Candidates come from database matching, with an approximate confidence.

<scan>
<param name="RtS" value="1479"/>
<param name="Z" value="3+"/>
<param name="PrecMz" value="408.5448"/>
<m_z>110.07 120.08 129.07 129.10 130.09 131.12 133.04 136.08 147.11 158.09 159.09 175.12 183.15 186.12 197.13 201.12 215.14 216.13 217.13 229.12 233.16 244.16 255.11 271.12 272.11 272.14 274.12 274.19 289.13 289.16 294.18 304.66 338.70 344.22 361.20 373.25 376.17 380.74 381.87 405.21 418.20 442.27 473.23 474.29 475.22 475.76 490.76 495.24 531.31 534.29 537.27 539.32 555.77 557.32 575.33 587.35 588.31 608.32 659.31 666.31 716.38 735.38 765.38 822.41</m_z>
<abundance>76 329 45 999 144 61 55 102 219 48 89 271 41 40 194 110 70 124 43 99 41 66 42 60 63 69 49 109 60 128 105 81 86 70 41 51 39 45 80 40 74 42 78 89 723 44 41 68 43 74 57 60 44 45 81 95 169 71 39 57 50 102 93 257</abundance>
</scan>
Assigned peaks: 175.12 = y1 +R | 289.16 = y2 +N | 418.20 = y3 +E | 475.22 = y4 +G | 588.31 = y5 +L | 735.38 = y6 +F | 822.41 = y7 +S | 475.76 = y8(2+) +K | 555.77 = y9(2+) +C[Carbamidomethyl] | 274.12 = b2 +LC[Carbamidomethyl] | 158.09 = y1-NH3 | 272.14 = y2-NH3 | 376.17 = C[Carbamidomethyl]KS internal | 405.21 = SFLG internal | 120.08 = Imm-F | 133.04 = Imm-C(cam)
Interpretation: LC[Carbamidomethyl]KSFLGENR, probability 99%
Formula: C52H86N16O16S
Calculated mass: 1222.6128 Da
Precursor mass error: -0.2 ppm
Explained intensity: 35%
Bond coverage: 9 of 9
Order taken from the database: none

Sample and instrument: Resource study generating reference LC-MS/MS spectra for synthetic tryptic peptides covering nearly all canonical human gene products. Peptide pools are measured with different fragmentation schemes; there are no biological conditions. Recorded for this sample: run type: standard. Precursors were fragmented using HCD. Sample: chemically synthesised peptides.